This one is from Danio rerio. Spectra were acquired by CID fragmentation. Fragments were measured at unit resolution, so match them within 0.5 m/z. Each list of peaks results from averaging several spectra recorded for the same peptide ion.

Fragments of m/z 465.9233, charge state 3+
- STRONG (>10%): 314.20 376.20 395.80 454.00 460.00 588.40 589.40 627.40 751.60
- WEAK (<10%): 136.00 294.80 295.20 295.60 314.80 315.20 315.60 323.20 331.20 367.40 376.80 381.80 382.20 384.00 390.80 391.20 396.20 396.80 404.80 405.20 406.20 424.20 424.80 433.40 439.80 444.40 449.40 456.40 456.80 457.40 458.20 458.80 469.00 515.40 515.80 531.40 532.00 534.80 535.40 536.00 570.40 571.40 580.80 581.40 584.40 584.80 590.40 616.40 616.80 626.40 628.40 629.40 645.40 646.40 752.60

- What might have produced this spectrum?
  EVVM[+15.9949]LGYGSLIAK, 0.99

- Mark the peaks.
  460.00 p-H2O+++ | 588.40 y6+ or b5+ | 627.40 b6-H2O+ | 314.20 b6-H2O++ or y3-NH3+ | 395.80 b7-H2O++ or y8-H2O++ | 751.60 y7+ | 376.20 y7++ | 645.40 b6+ | 628.40 b6-H2O+ isotope | 584.40 y11++ | 531.40 y5+ | 752.60 y7+ isotope | 331.20 y3+ | 534.80 y10++ | 444.40 y4+ | 646.40 b6+ isotope

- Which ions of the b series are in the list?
  b6.